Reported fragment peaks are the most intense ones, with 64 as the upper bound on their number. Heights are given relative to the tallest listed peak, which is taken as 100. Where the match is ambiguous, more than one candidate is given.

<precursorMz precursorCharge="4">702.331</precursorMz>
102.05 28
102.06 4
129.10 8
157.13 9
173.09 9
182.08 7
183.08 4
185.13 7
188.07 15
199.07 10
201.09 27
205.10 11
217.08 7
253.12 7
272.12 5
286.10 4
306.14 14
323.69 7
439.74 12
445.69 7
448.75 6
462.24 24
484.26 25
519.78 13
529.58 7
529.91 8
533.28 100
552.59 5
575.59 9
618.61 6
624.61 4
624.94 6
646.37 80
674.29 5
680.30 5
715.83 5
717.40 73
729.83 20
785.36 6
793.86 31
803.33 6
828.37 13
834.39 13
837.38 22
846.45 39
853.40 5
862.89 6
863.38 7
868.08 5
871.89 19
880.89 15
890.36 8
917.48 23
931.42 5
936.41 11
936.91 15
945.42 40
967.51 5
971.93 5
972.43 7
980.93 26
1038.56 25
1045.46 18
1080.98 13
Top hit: VGNKC[+57.0215]DESPSREVQSSEAEALARTW
Posterior probability: 99%
Elemental formula: C115H184N36O44S | Monoisotopic mass: 2805.2988 Da | Bond coverage: 16 of 24 | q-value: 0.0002 | Measured neutral mass: 2805.295 Da
Peak assignments: Imm-E at 102.05, a2 at 129.10, internal-EA-CO at 173.09, internal-EA-H2O at 183.08, internal-AL at 185.13, internal-ES-H2O at 199.07, internal-EA at 201.09, y1 at 205.10, internal-ES at 217.08, internal-SPS at 272.12, y2 at 306.14, y5 2+ at 323.69, b8 2+ at 445.69, y3 at 462.24, b14 3+ at 529.58, b14 3+ isotope at 529.91, y4 at 533.28, y5 at 646.37, b6 at 674.29, b12 2+ at 680.30, y6 at 717.40, b13 2+ at 729.83, b14-NH3 2+ at 785.36, b14 2+ at 793.86, b7 at 803.33, b15-H2O 2+ at 828.37, b23 3+ at 834.39, b15 2+ at 837.38, y7 at 846.45, b24 3+ at 868.08, b16-H2O 2+ at 871.89, b16 2+ at 880.89, b8 at 890.36, y8 at 917.48, b17-H2O 2+ at 936.41, b17-NH3 2+ at 936.91, b17 2+ at 945.42, b18-H2O 2+ at 971.93, b18-NH3 2+ at 972.43, b18 2+ at 980.93, b19 2+ at 1045.46, b20 2+ at 1080.98

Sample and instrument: The biological material was derived from Homo sapiens. Sample conditions: material: prefrontal cortex, sarkosyl-insoluble filament extract; clinical group: FTLD-TDP type C; extract: sarkosyl-insoluble, chymotrypsin digest; fraction: 2. The peptides result from digestion with chymotrypsin. Instrument and fragmentation method: Q Exactive Plus, HCD.